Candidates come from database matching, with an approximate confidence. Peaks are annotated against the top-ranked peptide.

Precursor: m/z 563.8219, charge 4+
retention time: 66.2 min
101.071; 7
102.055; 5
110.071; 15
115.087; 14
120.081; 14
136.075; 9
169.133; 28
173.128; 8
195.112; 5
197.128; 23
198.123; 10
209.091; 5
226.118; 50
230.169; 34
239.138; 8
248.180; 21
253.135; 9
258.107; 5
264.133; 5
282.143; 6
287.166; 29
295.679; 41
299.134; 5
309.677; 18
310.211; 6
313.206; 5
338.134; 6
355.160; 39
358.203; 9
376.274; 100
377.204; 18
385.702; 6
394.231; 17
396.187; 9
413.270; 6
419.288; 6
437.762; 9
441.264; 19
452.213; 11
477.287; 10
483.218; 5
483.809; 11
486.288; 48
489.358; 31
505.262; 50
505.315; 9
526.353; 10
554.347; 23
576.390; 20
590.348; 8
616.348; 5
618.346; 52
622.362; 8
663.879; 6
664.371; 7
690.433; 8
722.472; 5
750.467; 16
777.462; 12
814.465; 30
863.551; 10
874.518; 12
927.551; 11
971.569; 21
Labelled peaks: 101.071 immonium Q, 102.055 immonium E, 169.133 PV-CO internal, 195.112 PP internal, 197.128 PV internal, 198.123 PQ-CO internal, 226.118 PQ internal, 230.169 whole tag, 258.107 QE internal, 264.133 PPS-H2O internal, 282.143 PPS internal, 299.134 PSN internal, 310.211 IPV internal, 355.160 PQE internal, 376.274 y1, 377.204 b1, 396.187 PPSN internal, 437.762 y6++, 441.264 b2-CH4SO, 452.213 PQEP internal, 477.287 y7-H2O++, 483.218 PPSNS internal, 486.288 y7++, 489.358 y2, 505.262 b2, 554.347 b3-CH4SO, 576.390 y3, 590.348 a3, 618.346 b3, 690.433 y4, 750.467 b5-CH4SO, 777.462 y5, 814.465 b5, 863.551 b6-CH4SO, 874.518 y6, 927.551 b6, 971.569 y7
ID: [TMT6plex]-M[Oxidation]QIPVLPQEPPSNSLK[TMT6plex] 99%
Molecular formula: C95[13C]8H172N22[15N]2O29S | Precursor mass error: -3.0 ppm | Bond coverage: 12 of 15 | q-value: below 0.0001 | Protein match: Transcriptional regulator Kaiso (Zbtb33, Q8BN78) | Taxon: Mus musculus | Observed mass: 2251.258 Da | Order taken from the database: P4-V5, P7-E9

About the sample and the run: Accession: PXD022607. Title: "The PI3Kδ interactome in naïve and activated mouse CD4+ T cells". Species: Mus musculus. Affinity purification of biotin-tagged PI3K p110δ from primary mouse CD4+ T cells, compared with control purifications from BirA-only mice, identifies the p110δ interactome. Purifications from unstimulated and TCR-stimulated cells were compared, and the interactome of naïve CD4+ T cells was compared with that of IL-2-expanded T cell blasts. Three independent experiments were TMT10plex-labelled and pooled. The sample: material: CD4+ T cell blasts; extract: streptavidin affinity purification; mixed: p110δ-AviTag vs control pull-down, unstimulated vs TCR-stimulated. The proteins had been digested by trypsin. Instrument = Q Exactive Plus; fragmentation = HCD.